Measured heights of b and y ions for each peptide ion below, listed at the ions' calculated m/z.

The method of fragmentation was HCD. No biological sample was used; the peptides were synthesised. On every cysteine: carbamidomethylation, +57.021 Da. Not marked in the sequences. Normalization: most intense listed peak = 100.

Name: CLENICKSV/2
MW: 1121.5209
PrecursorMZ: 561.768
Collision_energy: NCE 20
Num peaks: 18
118.086 6 y1
205.118 46 y2
247.126 6 y4^2
274.122 59 b2
333.213 33 y3
403.165 30 b3
459.712 13 b7^2
481.752 6 y8^2
493.244 59 y4
503.228 100 b8^2
517.208 16 b4
606.328 18 y5
630.292 45 b5
720.371 38 y6
790.322 27 b6
849.413 80 y7
918.417 23 b7
1005.449 14 b8

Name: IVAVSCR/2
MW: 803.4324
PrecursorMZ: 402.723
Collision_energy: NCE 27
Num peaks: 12
175.119 2 y1
213.160 18 b2
261.129 1 y4^2
284.197 4 b3
296.647 1 y5^2
335.150 1 y2
346.181 1 y6^2
383.265 1 b4
422.182 10 y3
521.250 11 y4
592.287 100 y5
691.356 14 y6

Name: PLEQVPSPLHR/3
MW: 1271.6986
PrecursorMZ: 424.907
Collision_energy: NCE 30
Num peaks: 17
156.593 1 y2^2
175.119 20 y1
211.144 23 b2
261.661 29 y4^2
305.177 3 y5^2
312.178 18 y2
340.187 26 b3
353.703 15 y6^2
403.238 1 y7^2
425.262 21 y3
468.245 72 b4
522.315 100 y4
567.314 42 b5
609.347 33 y5
706.399 80 y6
751.398 2 b7
805.468 3 y7

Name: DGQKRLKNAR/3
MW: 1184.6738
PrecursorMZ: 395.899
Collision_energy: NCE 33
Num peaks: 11
173.056 9 b2
175.119 75 y1
246.156 10 y2
293.159 5 b5^2
360.199 38 y3
379.243 29 y6^2
443.291 100 y7^2
488.294 12 y4
507.320 36 y8^2
535.831 44 y9^2
601.378 13 y5

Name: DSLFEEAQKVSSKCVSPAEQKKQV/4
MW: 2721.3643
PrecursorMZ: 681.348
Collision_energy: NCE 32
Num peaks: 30
118.086 14 y1
203.066 100 b2
246.145 26 y2
315.700 3 y5^2
316.150 44 b3
374.240 35 y3
380.222 2 y6^2
415.740 5 y7^2
463.219 10 b4
464.267 40 y8^2
502.335 21 y4
507.783 17 y9^2
557.317 7 y10^2
630.393 10 y5
637.332 13 y11^2
644.351 13 y17^3
668.030 3 y18^3
698.333 5 b19^3
701.380 3 y12^2
711.044 4 y19^3
754.058 4 y20^3
759.436 13 y6
788.412 18 y14^2
803.081 4 y21^3
830.473 8 y7
837.946 8 y15^2
901.993 6 y16^2
927.526 39 y8
1014.558 24 y9
1113.626 4 y10

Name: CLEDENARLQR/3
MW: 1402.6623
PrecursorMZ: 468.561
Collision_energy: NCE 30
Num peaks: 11
175.119 8 y1
274.122 4 b2
303.178 2 y2
322.204 1 y5^2
379.225 6 y6^2
403.165 1 b3
416.262 2 y3
443.746 20 y7^2
501.260 27 y8^2
565.781 100 y9^2
622.323 24 y10^2

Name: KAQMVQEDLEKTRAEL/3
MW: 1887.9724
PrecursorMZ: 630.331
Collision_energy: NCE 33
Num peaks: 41
132.102 19 y1
200.139 29 b2
261.145 1 y2
279.657 5 b5^2
328.198 26 b3
332.182 2 y3
343.686 7 b6^2
359.216 30 y6^2
408.208 5 b7^2
423.738 22 y7^2
459.238 32 b4
465.721 6 b8^2
480.280 45 y8^2
488.283 23 y4
522.263 1 b9^2
537.793 28 y9^2
558.307 59 b5
589.330 95 y5
602.314 14 y10^2
650.832 3 b11^2
666.344 26 y11^2
686.365 21 b6
701.356 3 b12^2
715.878 42 y12^2
717.425 100 y6
779.406 2 b13^2
781.398 37 y13^2
814.925 1 b14^2
815.408 15 b7
845.427 24 y14^2
846.468 77 y7
879.446 4 b15^2
880.946 42 y15^2
930.435 45 b8
959.552 31 y8
1043.519 8 b9
1074.579 27 y9
1172.562 5 b10
1203.622 21 y10
1331.680 8 y11
1430.749 1 y12

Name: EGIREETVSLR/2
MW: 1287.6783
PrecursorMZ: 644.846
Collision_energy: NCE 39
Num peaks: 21
175.119 100 y1
187.071 18 b2
288.203 10 y2
300.155 2 b3
375.235 19 y3
408.198 2 b7^2
456.257 13 b4
474.303 14 y4
495.272 6 y8^2
501.249 2 b9^2
551.814 1 y9^2
575.351 38 y5
580.325 67 y10^2
585.299 7 b5
704.394 38 y6
714.342 18 b6
815.389 39 b7
833.436 55 y7
914.458 16 b8
1001.490 26 b9
1114.574 8 b10

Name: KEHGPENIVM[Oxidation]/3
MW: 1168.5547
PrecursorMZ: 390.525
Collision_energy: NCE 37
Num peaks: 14
166.053 100 y1
198.106 3 b3^2
226.616 1 b4^2
258.145 4 b2
265.122 6 y2
275.143 2 b5^2
339.664 11 b6^2
395.204 16 b3
396.685 25 b7^2
452.225 14 b4
453.227 5 b8^2
678.321 13 b6
792.363 48 b7
905.448 5 b8

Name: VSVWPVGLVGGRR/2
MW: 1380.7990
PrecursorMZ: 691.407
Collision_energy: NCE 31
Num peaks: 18
175.119 53 y1
187.108 12 b2
286.176 22 b3
445.263 12 y4
455.783 100 y9^2
472.255 22 b4
544.331 6 y5
548.822 61 y10^2
569.308 8 b5
598.357 22 y11^2
641.873 22 y12^2
657.415 4 y6
714.437 16 y7
725.398 4 b7
813.505 10 y8
910.558 90 y9
1096.637 9 y10
1207.695 9 b12

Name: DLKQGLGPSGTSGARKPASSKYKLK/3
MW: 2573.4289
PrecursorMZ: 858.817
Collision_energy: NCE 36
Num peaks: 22
147.113 28 y1
229.118 11 b2
260.197 49 y2
357.213 27 b3
388.292 40 y3
427.261 16 y7^2
485.272 56 b4
542.293 20 b5
551.355 24 y4
655.377 7 b6
777.423 8 b16^2
839.984 9 y16^2
883.500 9 y17^2
896.484 11 b9
932.026 47 y18^2
953.505 7 b10
960.537 94 y19^2
1012.548 9 b21^2
1017.079 19 y20^2
1021.604 14 y9
1045.589 100 y21^2
1109.619 46 y22^2

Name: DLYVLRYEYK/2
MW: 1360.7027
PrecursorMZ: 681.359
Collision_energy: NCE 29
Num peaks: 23
147.113 42 y1
229.118 39 b2
310.176 100 y2
380.721 1 b6^2
392.182 43 b3
436.237 1 y6^2
439.219 3 y3
485.771 8 y7^2
491.250 9 b4
526.774 2 b8^2
567.303 59 y8^2
602.282 7 y4
604.334 1 b5
608.306 1 b9^2
623.845 37 y9^2
758.383 13 y5
760.435 8 b6
871.467 29 y6
923.499 3 b7
970.536 28 y7
1052.541 49 b8
1133.599 21 y8
1215.604 9 b9

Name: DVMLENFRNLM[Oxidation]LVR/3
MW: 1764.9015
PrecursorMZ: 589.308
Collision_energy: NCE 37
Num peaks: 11
175.119 90 y1
215.103 84 b2
274.187 8 y2
346.143 19 b3
387.271 11 y3
532.805 15 y8^2
589.827 49 y9^2
654.348 53 y10^2
710.890 65 y11^2
761.434 9 y6
776.410 100 y12^2